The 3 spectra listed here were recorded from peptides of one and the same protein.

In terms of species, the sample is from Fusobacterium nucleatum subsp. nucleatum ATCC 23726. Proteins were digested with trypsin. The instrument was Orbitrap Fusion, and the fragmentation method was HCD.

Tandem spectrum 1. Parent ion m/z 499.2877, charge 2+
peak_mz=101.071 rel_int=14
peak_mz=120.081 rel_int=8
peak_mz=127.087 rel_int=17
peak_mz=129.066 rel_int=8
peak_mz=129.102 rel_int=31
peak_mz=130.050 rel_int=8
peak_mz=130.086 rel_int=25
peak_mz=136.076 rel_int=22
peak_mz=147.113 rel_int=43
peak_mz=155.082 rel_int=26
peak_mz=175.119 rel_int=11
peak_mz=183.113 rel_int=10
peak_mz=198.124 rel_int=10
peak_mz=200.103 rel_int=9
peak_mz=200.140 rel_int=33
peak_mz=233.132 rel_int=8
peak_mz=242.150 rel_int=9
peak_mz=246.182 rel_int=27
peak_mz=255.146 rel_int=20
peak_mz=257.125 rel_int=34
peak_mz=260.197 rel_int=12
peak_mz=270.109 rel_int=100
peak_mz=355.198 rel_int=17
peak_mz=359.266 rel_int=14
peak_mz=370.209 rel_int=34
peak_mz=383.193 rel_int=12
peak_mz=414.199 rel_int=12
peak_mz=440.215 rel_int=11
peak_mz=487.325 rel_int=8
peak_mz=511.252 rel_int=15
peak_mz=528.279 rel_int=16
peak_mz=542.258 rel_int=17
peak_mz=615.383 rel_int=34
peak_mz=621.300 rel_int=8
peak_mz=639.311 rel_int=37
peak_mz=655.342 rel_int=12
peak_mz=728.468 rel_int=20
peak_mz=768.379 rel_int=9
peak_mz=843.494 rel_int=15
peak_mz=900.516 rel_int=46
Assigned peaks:
| m/z | ion |
|---|---|
| 147.113 | y1 +K |
| 246.182 | y2 +V |
| 359.266 | y3 +I |
| 487.325 | y4 +Q |
| 615.383 | y6 +GA |
| 728.468 | y7 +L |
| 843.494 | y8 +D |
| 900.516 | y9 +G |
| 155.082 | b2 +PG |
| 270.109 | b3 +D |
| 383.193 | b4 +L |
| 440.215 | b5 +G |
| 511.252 | b6 +A |
| 639.311 | b7 +Q |
| 129.102 | y1-H2O |
| 130.086 | y1-NH3 |
| 621.300 | b7-H2O |
| 127.087 | a2 |
| 355.198 | a4 |
| 129.066 | internal-GA |
| 200.103 | internal-AQ |
| 242.150 | internal-QI |
| 257.125 | internal-GAQ |
| 370.209 | internal-LGAQ |
| 101.071 | Imm-Q |
Suggested sequence: PGDLGAQIVK 0.99

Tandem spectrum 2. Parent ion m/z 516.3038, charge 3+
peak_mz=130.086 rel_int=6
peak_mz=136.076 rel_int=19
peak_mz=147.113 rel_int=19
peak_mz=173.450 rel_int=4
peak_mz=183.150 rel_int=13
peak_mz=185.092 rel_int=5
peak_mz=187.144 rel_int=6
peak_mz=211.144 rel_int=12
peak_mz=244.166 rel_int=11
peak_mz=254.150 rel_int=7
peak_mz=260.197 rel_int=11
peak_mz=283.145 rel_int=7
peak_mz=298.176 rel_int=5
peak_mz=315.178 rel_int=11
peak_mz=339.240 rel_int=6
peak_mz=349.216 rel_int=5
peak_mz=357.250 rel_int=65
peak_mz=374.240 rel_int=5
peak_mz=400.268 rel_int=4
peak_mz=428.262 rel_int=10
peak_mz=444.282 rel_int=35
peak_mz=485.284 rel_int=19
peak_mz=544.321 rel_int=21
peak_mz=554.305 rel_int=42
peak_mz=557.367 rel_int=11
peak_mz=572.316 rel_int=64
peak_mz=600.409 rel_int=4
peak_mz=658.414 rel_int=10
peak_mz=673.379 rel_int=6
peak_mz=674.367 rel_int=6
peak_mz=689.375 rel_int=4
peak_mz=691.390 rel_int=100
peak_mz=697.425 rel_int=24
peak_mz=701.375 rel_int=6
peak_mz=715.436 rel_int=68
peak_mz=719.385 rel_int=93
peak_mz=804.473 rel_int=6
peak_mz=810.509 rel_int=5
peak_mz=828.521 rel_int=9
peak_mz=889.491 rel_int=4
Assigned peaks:
| m/z | ion |
|---|---|
| 147.113 | y1 +K |
| 260.197 | y2 +L |
| 357.250 | y3 +P |
| 444.282 | y4 +S |
| 557.367 | y5 +L |
| 658.414 | y6 +T |
| 715.436 | y7 +G |
| 828.521 | y8 +L |
| 315.178 | b3 +RSA |
| 428.262 | b4 +I |
| 485.284 | b5 +G |
| 572.316 | b6 +S |
| 719.385 | b7 +F |
| 889.491 | b9 +LG |
| 130.086 | y1-NH3 |
| 339.240 | y3-H2O |
| 697.425 | y7-H2O |
| 349.216 | y7-H2O++ |
| 810.509 | y8-H2O |
| 554.305 | b6-H2O |
| 701.375 | b7-H2O |
| 400.268 | a4 |
| 544.321 | a6 |
| 691.390 | a7 |
| 183.150 | internal-PL-CO |
| 185.092 | internal-SP |
| 211.144 | internal-PL |
| 298.176 | internal-LSP |
Suggested sequence: RSAIGSFLGTLSPLK 0.99

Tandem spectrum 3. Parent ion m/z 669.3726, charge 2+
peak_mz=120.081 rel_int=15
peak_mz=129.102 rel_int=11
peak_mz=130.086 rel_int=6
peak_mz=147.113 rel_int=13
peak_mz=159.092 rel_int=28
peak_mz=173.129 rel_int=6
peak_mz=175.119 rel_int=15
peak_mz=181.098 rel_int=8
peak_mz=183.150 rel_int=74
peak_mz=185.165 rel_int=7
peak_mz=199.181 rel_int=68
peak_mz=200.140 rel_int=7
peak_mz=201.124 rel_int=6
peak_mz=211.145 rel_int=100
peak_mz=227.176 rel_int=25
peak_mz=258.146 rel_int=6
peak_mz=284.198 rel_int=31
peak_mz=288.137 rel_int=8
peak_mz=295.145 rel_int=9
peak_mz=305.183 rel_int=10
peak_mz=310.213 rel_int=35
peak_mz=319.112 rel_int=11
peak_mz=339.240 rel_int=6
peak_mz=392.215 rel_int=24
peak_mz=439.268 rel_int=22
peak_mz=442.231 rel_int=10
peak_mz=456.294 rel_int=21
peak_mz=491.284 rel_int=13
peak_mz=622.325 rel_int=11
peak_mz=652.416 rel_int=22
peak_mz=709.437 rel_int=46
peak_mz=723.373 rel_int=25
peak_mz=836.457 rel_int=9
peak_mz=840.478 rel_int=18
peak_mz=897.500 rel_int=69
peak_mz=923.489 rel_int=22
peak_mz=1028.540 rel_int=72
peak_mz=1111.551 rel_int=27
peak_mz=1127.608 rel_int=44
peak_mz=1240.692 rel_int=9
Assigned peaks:
| m/z | ion |
|---|---|
| 175.119 | y1 +R |
| 456.294 | y4 +PAI |
| 652.416 | y6 +PV |
| 709.437 | y7 +G |
| 840.478 | y8 +M |
| 897.500 | y9 +G |
| 1028.540 | y10 +M |
| 1127.608 | y11 +V |
| 1240.692 | y12 +L |
| 211.145 | b2 +PL |
| 310.213 | b3 +V |
| 439.268 | y4-NH3 |
| 183.150 | a2 |
| 288.137 | internal-VMG |
Suggested sequence: PLVMGMGPVPAIR 0.99

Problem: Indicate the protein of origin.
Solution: Acetyl-CoA C-acetyltransferase (atoB, D5RE94).

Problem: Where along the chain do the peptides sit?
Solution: RSAIGSFLGTLSPLK (11-25), PGDLGAQIVK (26-35), PLVMGMGPVPAIR (286-298).

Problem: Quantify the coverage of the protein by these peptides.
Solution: 9%, that is 38 of 402 residues.